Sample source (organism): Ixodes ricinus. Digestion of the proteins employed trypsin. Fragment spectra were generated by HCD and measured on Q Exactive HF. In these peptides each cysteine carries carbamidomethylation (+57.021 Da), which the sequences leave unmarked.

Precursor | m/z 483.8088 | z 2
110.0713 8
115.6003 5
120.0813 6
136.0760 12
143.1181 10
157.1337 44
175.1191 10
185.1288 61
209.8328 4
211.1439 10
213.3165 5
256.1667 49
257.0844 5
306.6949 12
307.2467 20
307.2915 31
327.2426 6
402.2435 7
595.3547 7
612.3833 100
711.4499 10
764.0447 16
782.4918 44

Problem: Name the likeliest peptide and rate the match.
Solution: AIAVPLGVAR
Assignment confidence: firm

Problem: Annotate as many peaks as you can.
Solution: 157.1337 is a2, 175.1191 is y1, 185.1288 is b2, 211.1439 is internal-PL, 256.1667 is b3, 306.6949 is y6^2, 402.2435 is y4, 595.3547 is y6-NH3, 612.3833 is y6, 711.4499 is y7, 782.4918 is y8

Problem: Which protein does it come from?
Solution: Formimidoyltransferase-cyclodeaminase (A0A131XP82), residues 447 to 456; number of other genes with the same peptide: 2.

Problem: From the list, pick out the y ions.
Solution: y1, y4, y6, y7 and y8.

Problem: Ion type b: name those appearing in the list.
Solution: b2 and b3.